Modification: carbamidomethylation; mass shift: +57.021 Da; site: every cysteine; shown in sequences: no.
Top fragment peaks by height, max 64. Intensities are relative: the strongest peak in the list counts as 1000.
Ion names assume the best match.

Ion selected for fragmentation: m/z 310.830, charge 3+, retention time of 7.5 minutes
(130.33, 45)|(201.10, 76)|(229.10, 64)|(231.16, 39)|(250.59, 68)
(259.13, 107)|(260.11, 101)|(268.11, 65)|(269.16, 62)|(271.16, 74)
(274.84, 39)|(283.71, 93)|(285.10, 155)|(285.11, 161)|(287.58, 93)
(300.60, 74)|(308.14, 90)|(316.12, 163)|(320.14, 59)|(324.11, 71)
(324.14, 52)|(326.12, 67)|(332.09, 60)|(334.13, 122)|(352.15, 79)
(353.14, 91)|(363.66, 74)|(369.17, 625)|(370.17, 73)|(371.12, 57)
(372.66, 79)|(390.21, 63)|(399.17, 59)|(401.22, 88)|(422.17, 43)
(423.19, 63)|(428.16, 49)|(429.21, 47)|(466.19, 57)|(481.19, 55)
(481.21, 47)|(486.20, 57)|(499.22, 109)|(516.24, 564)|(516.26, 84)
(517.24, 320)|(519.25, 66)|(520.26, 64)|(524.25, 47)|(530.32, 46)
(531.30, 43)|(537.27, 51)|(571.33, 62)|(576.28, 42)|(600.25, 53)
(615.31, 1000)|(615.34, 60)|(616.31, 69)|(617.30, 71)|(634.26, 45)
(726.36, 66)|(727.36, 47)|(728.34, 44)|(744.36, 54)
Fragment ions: 369.17 is y3, 516.24 is y4, 259.13 is y4^2, 615.31 is y5, 308.14 is y5^2, 744.36 is y6, 372.66 is y6^2, 316.12 is b3, 352.15 is y3-17, 499.22 is y4-17, 370.17 is y3 isotope
Matches: {"VSEVFHGR": "90%"}
Elemental formula: C41H63N13O12 | Intensity explained: 44% | Bonds covered: 4 of 7 | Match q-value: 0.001 | Precursor neutral mass: 929.468 Da | Order not shown by the fragments: V1-S2, H6-R8

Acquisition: Material from Euglena gracilis was analysed. Conditions of this sample: strain: NIES-48; material: cells; treatment: anaerobic (sealed, dark, no shaking, 2 days); medium: nitrogen-free modified Cramer-Myers medium pH 3.5; extract: K-epsilon-GG ubiquitin remnant peptide enrichment; method: timsTOF HT, 60 min gradient, DDA. The digest was prepared with trypsin. Low-resolution MS/MS; allow 0.5 m/z on fragment masses.